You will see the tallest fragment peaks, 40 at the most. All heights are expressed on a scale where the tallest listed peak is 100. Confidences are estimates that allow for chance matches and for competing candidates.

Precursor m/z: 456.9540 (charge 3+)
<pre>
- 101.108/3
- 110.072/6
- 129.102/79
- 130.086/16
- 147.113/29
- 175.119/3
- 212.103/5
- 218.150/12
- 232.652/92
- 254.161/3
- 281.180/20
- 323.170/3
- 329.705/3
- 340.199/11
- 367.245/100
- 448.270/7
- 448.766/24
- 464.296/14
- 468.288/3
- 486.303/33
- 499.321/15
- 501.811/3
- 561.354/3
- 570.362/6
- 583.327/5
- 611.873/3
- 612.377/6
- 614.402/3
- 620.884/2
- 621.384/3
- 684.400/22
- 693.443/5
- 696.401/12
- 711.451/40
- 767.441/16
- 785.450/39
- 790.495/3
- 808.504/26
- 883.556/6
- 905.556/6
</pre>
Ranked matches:
1) RPLPPPPKPNKK [near certain, 99%]
Error: +0.0 ppm
Matched intensity: 73%
Backbone bonds with an ion: 8 of 11
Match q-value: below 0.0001
Source protein: TROVE domain-containing protein (100120795, A0A7M7G5R2)
Position in protein: 359-370
Taxon: Nasonia vitripennis
Residues the ladder does not order: R1-P2, P9-K11
Fragment assignments:
101.11  imm. K
129.10  y1-H2O
130.09  y1-NH3
147.11  y1
175.12  b3-H2O^2
212.10  int(PN)
232.65  b4^2
254.16  b2
281.18  b5^2
329.71  b6^2
340.20  int(KPN)
367.25  b3
464.30  b4
486.30  y4
501.81  y9^2
561.35  b5
611.87  b11^2
614.40  y5
711.45  y6
808.50  y7
883.56  b8
905.56  y8

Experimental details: The sample analysed here came from Nasonia vitripennis. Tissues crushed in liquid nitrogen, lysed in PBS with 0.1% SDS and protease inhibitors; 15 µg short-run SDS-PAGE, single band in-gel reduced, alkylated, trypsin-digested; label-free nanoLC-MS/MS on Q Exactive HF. Cleaved with trypsin. MS instrument: Q Exactive HF.